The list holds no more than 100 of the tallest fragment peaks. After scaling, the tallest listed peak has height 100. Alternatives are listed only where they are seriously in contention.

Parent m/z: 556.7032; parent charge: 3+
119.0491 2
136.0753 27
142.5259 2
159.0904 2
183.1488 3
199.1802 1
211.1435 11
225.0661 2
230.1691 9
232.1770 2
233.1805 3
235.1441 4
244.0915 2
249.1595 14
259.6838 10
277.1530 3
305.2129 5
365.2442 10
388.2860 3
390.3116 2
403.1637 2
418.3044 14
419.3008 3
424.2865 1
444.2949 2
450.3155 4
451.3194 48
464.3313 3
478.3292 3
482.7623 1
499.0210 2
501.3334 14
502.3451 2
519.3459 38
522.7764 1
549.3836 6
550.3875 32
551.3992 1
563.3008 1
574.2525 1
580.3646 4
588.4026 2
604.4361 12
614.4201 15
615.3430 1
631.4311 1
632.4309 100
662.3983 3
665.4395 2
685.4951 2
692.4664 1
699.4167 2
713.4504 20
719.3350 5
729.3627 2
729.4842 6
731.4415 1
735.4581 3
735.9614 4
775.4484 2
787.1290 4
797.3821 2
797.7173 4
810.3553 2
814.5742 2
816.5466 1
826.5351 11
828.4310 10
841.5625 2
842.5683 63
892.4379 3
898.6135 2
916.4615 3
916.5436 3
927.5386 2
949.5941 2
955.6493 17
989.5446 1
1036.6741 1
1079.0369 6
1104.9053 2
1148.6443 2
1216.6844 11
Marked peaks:
m/z 451.3194: y1 +K[TMTpro]
m/z 550.3875: y2 +V
m/z 713.4504: y3 +Y
m/z 826.5351: y4 +L
m/z 1036.6741: y6 +PI
m/z 519.3459: b2 +[TMTpro]-LT
m/z 632.4309: b3 +I
m/z 729.4842: b4 +P
m/z 842.5683: b5 +I
m/z 955.6493: b6 +L
m/z 501.3334: b2-H2O
m/z 614.4201: b3-H2O
m/z 604.4361: a3
m/z 814.5742: a5
m/z 183.1488: internal IP-CO
m/z 211.1435: internal IP
m/z 249.1595: internal LY-CO
m/z 277.1530: internal LY
m/z 136.0753: Imm-Y
m/z 305.2129: tag ion
Possible identities: {"[TMTpro]-LTIPILYVK[TMTpro]": 0.99}
Calculated mass: 1667.0883 Da | Precursor mass error: -0.3 ppm | Explained intensity: 69% | Bonds covered: 7 of 8 | Observed mass: 1667.088 Da

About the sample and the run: Source species: Homo sapiens. The sample: run type: fraction series; material: spinal cord tissue; extract: high-pH reversed-phase peptide fraction; fraction: 62. The protein sample was treated with trypsin for digestion. The fragmentation method was HCD, and the measurements were made on Orbitrap Astral.